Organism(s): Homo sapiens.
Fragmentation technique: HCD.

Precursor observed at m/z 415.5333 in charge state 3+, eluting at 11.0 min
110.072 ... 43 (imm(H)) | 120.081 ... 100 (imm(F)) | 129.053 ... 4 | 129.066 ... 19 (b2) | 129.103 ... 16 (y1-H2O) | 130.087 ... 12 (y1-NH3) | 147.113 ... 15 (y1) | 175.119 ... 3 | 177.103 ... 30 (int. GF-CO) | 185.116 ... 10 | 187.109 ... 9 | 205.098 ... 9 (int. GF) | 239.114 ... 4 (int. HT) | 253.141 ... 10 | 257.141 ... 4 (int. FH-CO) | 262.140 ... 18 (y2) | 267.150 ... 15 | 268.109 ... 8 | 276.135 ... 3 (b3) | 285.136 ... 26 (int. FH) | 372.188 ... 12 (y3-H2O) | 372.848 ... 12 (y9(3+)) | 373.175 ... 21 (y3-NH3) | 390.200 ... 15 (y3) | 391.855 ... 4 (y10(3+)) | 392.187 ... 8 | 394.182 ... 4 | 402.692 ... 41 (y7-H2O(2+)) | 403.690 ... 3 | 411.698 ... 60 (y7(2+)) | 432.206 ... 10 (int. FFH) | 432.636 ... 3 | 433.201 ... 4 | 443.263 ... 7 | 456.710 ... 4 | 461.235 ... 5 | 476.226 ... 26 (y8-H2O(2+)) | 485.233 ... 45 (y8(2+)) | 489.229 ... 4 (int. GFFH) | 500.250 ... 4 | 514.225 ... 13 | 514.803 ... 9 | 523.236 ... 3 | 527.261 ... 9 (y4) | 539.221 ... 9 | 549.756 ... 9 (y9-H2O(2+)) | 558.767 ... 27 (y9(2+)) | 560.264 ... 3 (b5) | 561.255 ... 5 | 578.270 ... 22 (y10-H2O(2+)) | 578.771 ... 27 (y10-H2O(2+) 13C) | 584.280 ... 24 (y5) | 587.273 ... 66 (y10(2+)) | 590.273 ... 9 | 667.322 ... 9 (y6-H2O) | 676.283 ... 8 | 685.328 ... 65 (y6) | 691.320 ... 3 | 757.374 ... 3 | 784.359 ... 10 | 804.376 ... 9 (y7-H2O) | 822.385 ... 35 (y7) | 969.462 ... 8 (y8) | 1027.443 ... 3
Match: AGFFHTGHQDK, probability 0.99
Calculated monoisotopic mass: 1243.5734 Da | Mass error: +3.7 ppm | Intensity explained: 83% | Species: Homo sapiens | Measured neutral mass: 1243.578 Da